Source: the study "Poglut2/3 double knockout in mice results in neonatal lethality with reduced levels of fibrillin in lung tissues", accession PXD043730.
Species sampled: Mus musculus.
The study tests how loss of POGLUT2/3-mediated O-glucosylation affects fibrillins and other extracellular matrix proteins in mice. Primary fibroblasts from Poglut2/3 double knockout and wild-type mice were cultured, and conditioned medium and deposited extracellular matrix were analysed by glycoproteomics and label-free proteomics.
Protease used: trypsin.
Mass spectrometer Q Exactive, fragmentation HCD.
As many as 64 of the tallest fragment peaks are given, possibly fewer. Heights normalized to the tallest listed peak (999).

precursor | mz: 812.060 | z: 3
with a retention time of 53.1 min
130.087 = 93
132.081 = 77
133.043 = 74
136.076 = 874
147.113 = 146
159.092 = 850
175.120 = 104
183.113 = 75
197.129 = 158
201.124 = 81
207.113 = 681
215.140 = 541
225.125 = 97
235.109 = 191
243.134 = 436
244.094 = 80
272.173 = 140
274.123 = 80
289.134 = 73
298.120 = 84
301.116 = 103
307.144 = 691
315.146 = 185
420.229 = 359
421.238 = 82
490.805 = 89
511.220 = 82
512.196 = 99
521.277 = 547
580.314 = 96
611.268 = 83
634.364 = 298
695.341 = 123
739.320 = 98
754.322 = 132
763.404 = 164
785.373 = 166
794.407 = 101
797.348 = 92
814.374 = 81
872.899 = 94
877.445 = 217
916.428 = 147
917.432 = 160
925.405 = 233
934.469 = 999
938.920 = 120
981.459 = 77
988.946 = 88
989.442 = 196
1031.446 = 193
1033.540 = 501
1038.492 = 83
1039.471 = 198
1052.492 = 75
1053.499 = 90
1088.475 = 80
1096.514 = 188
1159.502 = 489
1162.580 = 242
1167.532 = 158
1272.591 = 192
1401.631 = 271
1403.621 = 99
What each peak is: 934.47 [y8+]; 136.08 [imm Y]; 159.09 [imm W]; 307.14 [y2+]; 207.11 [a2+]; 521.28 [y4+]; 215.14 [internal-LT]; 1033.54 [y9+]; 1159.50 [b9+]; 243.13 [internal-LE]; 420.23 [y3+]; 634.36 [y5+]; 1401.63 [b11+]; 1162.58 [y10+]; 877.45 [y7+]; 1031.45 [b8+]; 1272.59 [b10+]; 235.11 [b2+]; 315.15 [internal-WQ]; 785.37 [b6+]; 763.40 [y6+]; 197.13 [internal-LT-H2O]; 147.11 [y1+]; 301.12 [internal-GNE]; 512.20 [internal-HMDQ]; 225.13 [internal-LE-H2O]; 130.09 [y1-NH3+]; 274.12 [internal-LC[+57.0215]]; 244.09 [internal-DQ]; 133.04 [imm C(cam)]; 289.13 [y2-H2O+]
Rank 1: AYWQVHMDQLEVGNELTLC[+57.0215]K, 0.99
Chemical formula: C107H164N28O33S2; Theoretical neutral mass: 2433.1457 Da; Neutral mass: 2433.158 Da; Stretches of unproven order: A1-Y2, W3-H6, M7-D8